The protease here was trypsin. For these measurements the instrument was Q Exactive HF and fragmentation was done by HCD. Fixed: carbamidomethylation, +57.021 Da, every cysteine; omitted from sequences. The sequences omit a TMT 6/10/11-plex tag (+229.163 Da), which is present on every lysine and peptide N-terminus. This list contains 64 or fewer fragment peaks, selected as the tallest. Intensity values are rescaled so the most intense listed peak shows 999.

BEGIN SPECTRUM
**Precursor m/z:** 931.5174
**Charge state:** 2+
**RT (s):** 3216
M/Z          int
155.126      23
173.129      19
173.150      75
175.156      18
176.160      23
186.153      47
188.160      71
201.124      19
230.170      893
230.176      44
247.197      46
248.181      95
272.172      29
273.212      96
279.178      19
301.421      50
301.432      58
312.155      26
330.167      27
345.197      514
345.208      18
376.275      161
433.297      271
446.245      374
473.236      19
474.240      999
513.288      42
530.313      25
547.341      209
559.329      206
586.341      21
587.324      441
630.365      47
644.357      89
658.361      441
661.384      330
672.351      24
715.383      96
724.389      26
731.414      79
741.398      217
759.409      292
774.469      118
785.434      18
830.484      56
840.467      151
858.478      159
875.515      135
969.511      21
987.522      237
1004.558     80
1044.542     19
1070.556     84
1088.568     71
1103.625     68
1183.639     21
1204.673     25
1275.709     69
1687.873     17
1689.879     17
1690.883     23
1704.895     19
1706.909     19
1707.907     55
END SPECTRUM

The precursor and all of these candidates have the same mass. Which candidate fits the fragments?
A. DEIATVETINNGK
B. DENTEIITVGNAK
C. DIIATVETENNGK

The answer is A. b and y ions with a match: 18 for A, 5 for B and 7 for C.

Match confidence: confident, 99%
What each peak is: TV-CO internal 173.129; TV internal 201.124; tag ion 230.170; TVE-H2O internal 312.155; TVE internal 330.167; b1 345.197; y1 376.275; y2 433.297; a2 446.245; b2 474.240; y3-NH3 530.313; y3 547.341; a3 559.329; b3 587.324; a4 630.365; y4-NH3 644.357; b4 658.361; y4 661.384; a5 731.414; b5-H2O 741.398; b5 759.409; y5 774.469; a6 830.484; b6-H2O 840.467; b6 858.478; y6 875.515; b7-H2O 969.511; b7 987.522; y7 1004.558; b8-H2O 1070.556; b8 1088.568; y8 1103.625; b9-H2O 1183.639; y9 1204.673; y10 1275.709